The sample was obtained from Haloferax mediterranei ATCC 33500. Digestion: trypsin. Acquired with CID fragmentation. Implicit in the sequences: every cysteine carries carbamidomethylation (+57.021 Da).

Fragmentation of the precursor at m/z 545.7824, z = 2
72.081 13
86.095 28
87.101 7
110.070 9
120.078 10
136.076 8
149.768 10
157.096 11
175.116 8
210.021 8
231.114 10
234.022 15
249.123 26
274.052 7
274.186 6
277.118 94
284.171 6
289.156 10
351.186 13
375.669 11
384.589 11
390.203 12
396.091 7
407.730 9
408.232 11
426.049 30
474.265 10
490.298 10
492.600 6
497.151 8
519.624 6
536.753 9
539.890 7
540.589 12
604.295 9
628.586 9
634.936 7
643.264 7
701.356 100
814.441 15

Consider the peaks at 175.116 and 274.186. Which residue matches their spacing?
Gap 99.070: valine (V), residue mass 99.068.

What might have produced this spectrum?
1. FEIPSQDVR (secure)

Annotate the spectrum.
72.081 imm(V)
86.095 imm(L/I)
120.078 imm(F)
175.116 y1
249.123 a2
274.186 y2
277.118 b2
351.186 y6^2
390.203 b3
407.730 y7^2
604.295 y5
701.356 y6
814.441 y7

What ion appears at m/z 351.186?
Identity of m/z 351.186: y6^2 - the last 6 residues (PSQDVR), charge 2+.

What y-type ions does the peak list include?
y1, y2, y5, y6 and y7.

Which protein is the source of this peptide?
DNA-directed RNA polymerase subunit beta (rpoB', I3R1G1), residues 261 to 269.